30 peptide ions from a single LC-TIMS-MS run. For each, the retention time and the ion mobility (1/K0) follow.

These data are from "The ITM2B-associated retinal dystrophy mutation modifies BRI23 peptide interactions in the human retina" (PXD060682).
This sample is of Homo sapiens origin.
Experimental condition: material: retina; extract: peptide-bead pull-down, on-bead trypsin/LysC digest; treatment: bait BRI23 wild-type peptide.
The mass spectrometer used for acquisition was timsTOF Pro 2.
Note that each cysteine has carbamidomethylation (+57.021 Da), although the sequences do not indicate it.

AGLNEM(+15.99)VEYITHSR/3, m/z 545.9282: 38.2 min, 1/K0 0.820
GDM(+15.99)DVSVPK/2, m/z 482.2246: 15.2 min, 1/K0 0.822
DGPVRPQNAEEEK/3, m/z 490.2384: 7.1 min, 1/K0 0.751
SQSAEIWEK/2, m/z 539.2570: 16.2 min, 1/K0 0.855
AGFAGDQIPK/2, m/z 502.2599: 16.8 min, 1/K0 0.795
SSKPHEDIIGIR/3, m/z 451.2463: 13.5 min, 1/K0 0.833
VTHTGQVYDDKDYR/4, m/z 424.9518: 8.5 min, 1/K0 0.757
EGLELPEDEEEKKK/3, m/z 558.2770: 14.5 min, 1/K0 0.797
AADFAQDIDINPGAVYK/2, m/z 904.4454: 33.8 min, 1/K0 1.141
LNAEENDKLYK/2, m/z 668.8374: 10.5 min, 1/K0 0.999
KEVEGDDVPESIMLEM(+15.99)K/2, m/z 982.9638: 33.1 min, 1/K0 1.155
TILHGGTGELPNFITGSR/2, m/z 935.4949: 32.5 min, 1/K0 1.160
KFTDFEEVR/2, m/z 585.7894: 18.6 min, 1/K0 0.905
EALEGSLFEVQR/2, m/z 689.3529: 31.0 min, 1/K0 0.987
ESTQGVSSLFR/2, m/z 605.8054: 26.2 min, 1/K0 0.912
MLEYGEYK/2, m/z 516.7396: 17.4 min, 1/K0 0.866
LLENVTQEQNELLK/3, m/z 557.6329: 19.4 min, 1/K0 0.807
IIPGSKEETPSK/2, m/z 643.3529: 7.9 min, 1/K0 0.958
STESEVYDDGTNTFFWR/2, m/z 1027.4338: 35.3 min, 1/K0 1.181
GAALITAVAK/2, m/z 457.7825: 20.5 min, 1/K0 0.824
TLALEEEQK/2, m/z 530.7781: 13.6 min, 1/K0 0.878
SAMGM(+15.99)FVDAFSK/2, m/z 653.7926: 38.6 min, 1/K0 0.949
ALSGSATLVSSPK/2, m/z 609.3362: 16.1 min, 1/K0 0.964
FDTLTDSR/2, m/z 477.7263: 12.9 min, 1/K0 0.819
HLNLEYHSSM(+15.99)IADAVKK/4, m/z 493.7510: 18.0 min, 1/K0 0.783
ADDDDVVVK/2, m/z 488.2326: 9.6 min, 1/K0 0.795
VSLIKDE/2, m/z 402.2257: 13.7 min, 1/K0 0.752
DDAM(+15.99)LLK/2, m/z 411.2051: 18.3 min, 1/K0 0.756
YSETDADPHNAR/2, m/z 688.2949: 6.6 min, 1/K0 0.962
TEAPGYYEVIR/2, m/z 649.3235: 24.0 min, 1/K0 0.962